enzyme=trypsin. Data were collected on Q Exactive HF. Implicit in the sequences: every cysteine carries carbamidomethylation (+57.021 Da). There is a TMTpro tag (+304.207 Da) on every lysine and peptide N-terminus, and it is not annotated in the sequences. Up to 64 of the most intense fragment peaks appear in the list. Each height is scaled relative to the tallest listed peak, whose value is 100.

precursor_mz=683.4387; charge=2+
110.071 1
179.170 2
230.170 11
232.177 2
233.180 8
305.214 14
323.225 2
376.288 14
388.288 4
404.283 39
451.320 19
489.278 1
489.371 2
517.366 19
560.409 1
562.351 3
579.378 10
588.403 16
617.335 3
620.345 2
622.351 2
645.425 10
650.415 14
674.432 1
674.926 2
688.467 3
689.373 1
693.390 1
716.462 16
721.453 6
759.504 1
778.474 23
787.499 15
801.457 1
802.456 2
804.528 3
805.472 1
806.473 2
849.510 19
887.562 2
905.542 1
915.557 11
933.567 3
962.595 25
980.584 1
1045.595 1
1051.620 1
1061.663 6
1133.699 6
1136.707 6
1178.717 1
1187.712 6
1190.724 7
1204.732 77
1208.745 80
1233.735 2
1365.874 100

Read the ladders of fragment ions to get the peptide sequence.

From precursor m/z 683.4387 and charge 2+, the neutral mass comes to 1364.863 Da.

Reading the y ions from the C-terminus, with water plus a proton (19.018) as the start:
y1 451.320: +432.302 = K(+304.21)
y2 579.378: +128.058 = Q
y3 650.415: +71.037 = A
y4 721.453: +71.038 = A
y5 778.474: +57.021 = G
y6 849.510: +71.036 = A
y7 962.595: +113.085 = L/I
Delta mass, final y ion to intact peptide (MH+): 403.28 = V with the terminal +304.21

The b series goes from the N-terminus, and its starting value is a proton (1.007):
b1 404.283: +403.276 = V with the terminal +304.21
b2 517.366: +113.083 = L/I
b3 588.403: +71.037 = A
b4 645.425: +57.022 = G
b5 716.462: +71.037 = A
b6 787.499: +71.037 = A
b7 915.557: +128.058 = Q
From the last b ion up to MH+ less water: 432.30 = K(+304.21)

The match is the peptide VLAGAAQK. Its calculated mass is 1364.864 Da. Note that the steps do not separate L from I.

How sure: 0.99
What each peak is: 1365.874 prec, 404.283 b1, 962.595 y7, 778.474 y5, 849.510 y6, 451.320 y1, 517.366 b2, 588.403 b3, 716.462 b5, 787.499 b6, 305.214 tag ion, 376.288 a1, 650.415 y3, 915.557 b7, 579.378 y2, 645.425 b4, 721.453 y4, 688.467 a5, 562.351 y2-NH3, 674.926 prec-NH3++, 887.562 a7, 489.371 a2, 759.504 a6, 674.432 prec-H2O++, 560.409 a3